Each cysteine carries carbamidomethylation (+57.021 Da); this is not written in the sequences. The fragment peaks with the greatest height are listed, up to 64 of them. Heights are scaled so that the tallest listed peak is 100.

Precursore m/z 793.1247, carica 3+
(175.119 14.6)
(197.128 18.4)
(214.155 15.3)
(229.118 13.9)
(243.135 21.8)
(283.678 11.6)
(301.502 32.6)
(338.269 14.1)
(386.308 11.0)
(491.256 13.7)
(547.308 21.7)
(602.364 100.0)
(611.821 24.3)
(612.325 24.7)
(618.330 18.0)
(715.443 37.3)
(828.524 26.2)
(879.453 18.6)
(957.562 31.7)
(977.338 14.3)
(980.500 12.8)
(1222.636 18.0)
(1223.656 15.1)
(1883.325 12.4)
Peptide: ATQRPDPLTLEVVELIGTVVAR
Conf.: 90%
Molecular formula: C105H181N29O33 | Monoisotopic mass: 2376.3377 Da | Error: +6.1 ppm | Share of listed intensity explained: 67% | Cleavages seen: 9 of 21 | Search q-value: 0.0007
Peak assignments: 175.119 is y1, 229.118 is EV internal, 243.135 is LE internal, 547.308 is b10++, 602.364 is y6, 611.821 is b11++, 612.325 is b11++ iso1, 715.443 is y7, 828.524 is y8, 879.453 is b8, 957.562 is y9, 980.500 is b9, 1222.636 is b11

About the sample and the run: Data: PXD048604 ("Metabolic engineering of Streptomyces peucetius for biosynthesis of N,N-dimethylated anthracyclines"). Origin (species): Streptomyces peucetius subsp. caesius. Enzyme: trypsin. Spectra from Q Exactive HF, fragmentation method HCD.